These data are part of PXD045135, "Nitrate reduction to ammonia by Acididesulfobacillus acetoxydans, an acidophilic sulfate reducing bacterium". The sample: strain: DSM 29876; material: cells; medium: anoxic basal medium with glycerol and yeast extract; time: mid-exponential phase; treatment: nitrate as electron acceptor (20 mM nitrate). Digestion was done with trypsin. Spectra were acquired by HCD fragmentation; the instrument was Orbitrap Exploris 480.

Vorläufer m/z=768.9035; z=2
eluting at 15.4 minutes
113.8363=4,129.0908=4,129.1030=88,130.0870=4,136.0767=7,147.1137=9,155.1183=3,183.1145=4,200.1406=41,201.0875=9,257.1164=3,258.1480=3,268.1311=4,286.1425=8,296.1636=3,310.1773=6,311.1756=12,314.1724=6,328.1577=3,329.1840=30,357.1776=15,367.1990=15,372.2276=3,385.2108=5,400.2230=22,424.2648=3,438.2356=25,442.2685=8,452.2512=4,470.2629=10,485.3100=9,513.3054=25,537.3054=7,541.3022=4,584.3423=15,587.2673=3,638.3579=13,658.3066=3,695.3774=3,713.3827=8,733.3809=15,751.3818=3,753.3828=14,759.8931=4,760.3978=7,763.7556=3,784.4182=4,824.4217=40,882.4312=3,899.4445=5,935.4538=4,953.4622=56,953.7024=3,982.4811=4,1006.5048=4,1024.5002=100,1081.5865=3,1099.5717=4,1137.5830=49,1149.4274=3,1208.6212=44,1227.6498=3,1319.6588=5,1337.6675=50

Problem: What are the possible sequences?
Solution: AKEALAEADTVAGYK [0.99]

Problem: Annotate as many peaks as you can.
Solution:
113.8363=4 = none,129.0908=4 = none,129.1030=88 = y1-H2O,130.0870=4 = y1-NH3,136.0767=7 = Imm-Y,147.1137=9 = y1,155.1183=3 = none,183.1145=4 = b2-NH3,200.1406=41 = b2,201.0875=9 = int EA,257.1164=3 = none,258.1480=3 = int KE,268.1311=4 = none,286.1425=8 = none,296.1636=3 = int EAL-H2O,310.1773=6 = y2,311.1756=12 = b3-H2O,314.1724=6 = int EAL,328.1577=3 = none,329.1840=30 = b3,357.1776=15 = none,367.1990=15 = y3,372.2276=3 = a4,385.2108=5 = int EALA,400.2230=22 = b4,424.2648=3 = none,438.2356=25 = y4,442.2685=8 = int KEAL,452.2512=4 = none,470.2629=10 = none,485.3100=9 = a5,513.3054=25 = b5,537.3054=7 = y5,541.3022=4 = none,584.3423=15 = b6,587.2673=3 = none,638.3579=13 = y6,658.3066=3 = none,695.3774=3 = b7-H2O,713.3827=8 = b7,733.3809=15 = y14++,751.3818=3 = none,753.3828=14 = y7,759.8931=4 = precursor-H2O++,760.3978=7 = precursor-NH3++,763.7556=3 = none,784.4182=4 = b8,824.4217=40 = y8,882.4312=3 = b9-NH3,899.4445=5 = b9,935.4538=4 = y9-H2O,953.4622=56 = y9,953.7024=3 = none,982.4811=4 = b10-H2O,1006.5048=4 = none,1024.5002=100 = y10,1081.5865=3 = none,1099.5717=4 = b11,1137.5830=49 = y11,1149.4274=3 = none,1208.6212=44 = y12,1227.6498=3 = none,1319.6588=5 = y13-H2O,1337.6675=50 = y13

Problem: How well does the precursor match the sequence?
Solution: m/z calculated: 768.8988. Resulting error: +6.1 ppm.